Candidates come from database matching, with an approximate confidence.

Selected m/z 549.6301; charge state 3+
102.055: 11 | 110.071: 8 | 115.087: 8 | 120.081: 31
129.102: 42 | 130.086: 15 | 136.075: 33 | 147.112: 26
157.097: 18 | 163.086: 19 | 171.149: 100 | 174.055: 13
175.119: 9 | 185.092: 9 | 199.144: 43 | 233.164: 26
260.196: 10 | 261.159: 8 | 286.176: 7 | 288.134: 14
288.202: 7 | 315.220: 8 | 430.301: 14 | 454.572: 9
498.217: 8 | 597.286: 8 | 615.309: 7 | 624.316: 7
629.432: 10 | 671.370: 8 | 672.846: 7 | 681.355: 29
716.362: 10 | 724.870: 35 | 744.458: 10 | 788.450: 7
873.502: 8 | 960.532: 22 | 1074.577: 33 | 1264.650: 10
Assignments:
  102.06 imm E
  129.10 y1-H2O
  130.09 y1-NH3
  147.11 y1
  157.10 internal-SP-CO
  171.15 a2
  185.09 internal-SP
  199.14 b2
  260.20 y2
  286.18 b3
  288.13 internal-PW[Trp->Kynurenin]
  315.22 y6^2
  430.30 y4
  454.57 y12^3
  624.32 y11-NH3^2
  629.43 y6
  672.85 y12-NH3^2
  681.36 y12^2
  716.36 y13-NH3^2
  724.87 y13^2
  744.46 y7
  873.50 y8
  960.53 y9
  1074.58 y10
  1264.65 y11
First choice: VVSPW[Trp->Kynurenin]NSEDAKGLIK
Conf.: highly likely, 90%
Alternative assignments: none
Source protein: Pyruvate dehydrogenase E1 component subunit beta, mitochondrial (PDHB, P11177); Protein positions: 174-188; Species: Homo sapiens; Precursor neutral mass: 1645.868 Da; Order taken from the database: A10-K11, G12-L13

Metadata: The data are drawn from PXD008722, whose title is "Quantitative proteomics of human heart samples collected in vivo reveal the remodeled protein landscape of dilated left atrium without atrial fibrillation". Species sampled: Homo sapiens. Sample details: material: right atrium biopsy; clinical group: mitral valve regurgitation; fraction: 12. Peptides were generated by digestion with trypsin. The mass spectrometer used was Q Exactive, with HCD as the fragmentation method.